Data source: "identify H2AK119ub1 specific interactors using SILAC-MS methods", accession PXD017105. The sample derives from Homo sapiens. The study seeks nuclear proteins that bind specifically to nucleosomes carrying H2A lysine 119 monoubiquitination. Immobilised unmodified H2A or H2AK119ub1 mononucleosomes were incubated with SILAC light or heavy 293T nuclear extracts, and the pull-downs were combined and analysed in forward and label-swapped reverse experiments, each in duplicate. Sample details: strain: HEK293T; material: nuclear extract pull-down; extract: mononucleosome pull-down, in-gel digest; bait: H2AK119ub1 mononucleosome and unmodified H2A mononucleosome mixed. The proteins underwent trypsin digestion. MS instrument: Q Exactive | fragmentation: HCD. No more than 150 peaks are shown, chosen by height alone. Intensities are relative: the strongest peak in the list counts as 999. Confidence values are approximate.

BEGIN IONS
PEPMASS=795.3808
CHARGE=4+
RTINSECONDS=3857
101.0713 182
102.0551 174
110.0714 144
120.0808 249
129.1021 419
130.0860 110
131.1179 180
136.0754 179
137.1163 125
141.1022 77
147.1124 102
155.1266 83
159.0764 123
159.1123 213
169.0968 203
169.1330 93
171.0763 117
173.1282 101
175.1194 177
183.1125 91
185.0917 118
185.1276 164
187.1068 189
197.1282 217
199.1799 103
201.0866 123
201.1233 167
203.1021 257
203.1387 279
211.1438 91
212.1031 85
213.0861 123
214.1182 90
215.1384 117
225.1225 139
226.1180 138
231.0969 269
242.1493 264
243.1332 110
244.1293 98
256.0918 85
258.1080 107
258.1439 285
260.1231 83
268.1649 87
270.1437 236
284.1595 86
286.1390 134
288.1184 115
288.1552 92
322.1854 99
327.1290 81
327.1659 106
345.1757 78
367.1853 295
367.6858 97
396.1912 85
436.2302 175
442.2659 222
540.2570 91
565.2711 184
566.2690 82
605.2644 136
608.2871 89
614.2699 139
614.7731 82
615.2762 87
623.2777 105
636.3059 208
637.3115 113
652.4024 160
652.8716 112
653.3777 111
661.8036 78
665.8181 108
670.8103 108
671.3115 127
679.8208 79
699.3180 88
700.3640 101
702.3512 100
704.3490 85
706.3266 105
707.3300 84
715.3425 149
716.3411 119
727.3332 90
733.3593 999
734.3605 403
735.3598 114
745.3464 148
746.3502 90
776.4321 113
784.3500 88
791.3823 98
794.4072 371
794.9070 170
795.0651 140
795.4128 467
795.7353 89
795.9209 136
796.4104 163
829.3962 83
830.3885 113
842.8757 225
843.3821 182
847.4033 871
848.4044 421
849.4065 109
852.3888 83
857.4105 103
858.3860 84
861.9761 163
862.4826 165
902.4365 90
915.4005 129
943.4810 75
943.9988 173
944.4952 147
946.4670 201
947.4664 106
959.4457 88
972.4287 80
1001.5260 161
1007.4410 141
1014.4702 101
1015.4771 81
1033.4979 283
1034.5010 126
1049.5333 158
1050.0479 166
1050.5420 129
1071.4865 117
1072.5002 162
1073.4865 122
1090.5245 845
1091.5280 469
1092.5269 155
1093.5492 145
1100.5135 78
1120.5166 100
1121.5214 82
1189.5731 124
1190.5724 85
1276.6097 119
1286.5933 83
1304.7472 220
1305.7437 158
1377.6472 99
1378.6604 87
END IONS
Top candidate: TEQGGAH[Carbamidomethyl]FSVSSLAEGSVTSVGSVNPAENFR (0.35); or [Carbamidomethyl]-TEQGGAHFSVSSLAEGSVTSVGSVNPAENFR (0.15)
Peak annotations (best match): 175.1194 (y1), 322.1854 (y2), 436.2302 (y3), 565.2711 (y4), 636.3059 (y5), 733.3593 (y6), 367.1853 (y6++), 847.4033 (y7), 946.4670 (y8), 1033.4979 (y9), 1090.5245 (y10), 1189.5731 (y11), 1276.6097 (y12), 1377.6472 (y13), 231.0969 (b2), 972.4287 (b9), 1071.4865 (b10), 623.2777 (b12++), 679.8208 (b13++), 715.3425 (b14++), 1073.4865 (b22++), 829.3962 (y7-H2O), 830.3885 (y7-NH3), 1072.5002 (y10-H2O), 902.4365 (y18-NH3++), 213.0861 (b2-H2O), 614.2699 (b12-H2O++), 670.8103 (b13-H2O++), 671.3115 (b13-NH3++), 706.3266 (b14-H2O++), 842.8757 (b17-H2O++), 203.1021 (a2), 141.1022 (internal-PA-CO), 159.1123 (internal-SV-CO), 169.0968 (internal-PA), 173.1282 (internal-SL-CO), 183.1125 (internal-SL-H2O), 185.1276 (internal-LA), 187.1068 (internal-SV), 201.0866 (internal-AE), 201.1233 (internal-SL), 212.1031 (internal-NP), 214.1182 (internal-VN), 226.1180 (internal-GSV-H2O), 244.1293 (internal-GSV), 258.1080 (internal-EQ), 270.1437 (internal-SSL-H2O), 288.1552 (internal-SSL), 345.1757 (internal-GSVT), 101.0713 (imm. Q), 102.0551 (imm. E), 110.0714 (imm. H), 120.0808 (imm. F), 367.6858 (y6++ 13C), 566.2690 (y4 13C), 614.7731 (b12-H2O++ 13C), 615.2762 (b12-H2O++ 13C2), 637.3115 (y5 13C), 734.3605 (y6 13C), 735.3598 (y6 13C2), 843.3821 (b17-H2O++ 13C), 848.4044 (y7 13C), 849.4065 (y7 13C2), 947.4664 (y8 13C), 1034.5010 (y9 13C), 1091.5280 (y10 13C), 1092.5269 (y10 13C2), 1190.5724 (y11 13C), 1378.6604 (y13 13C)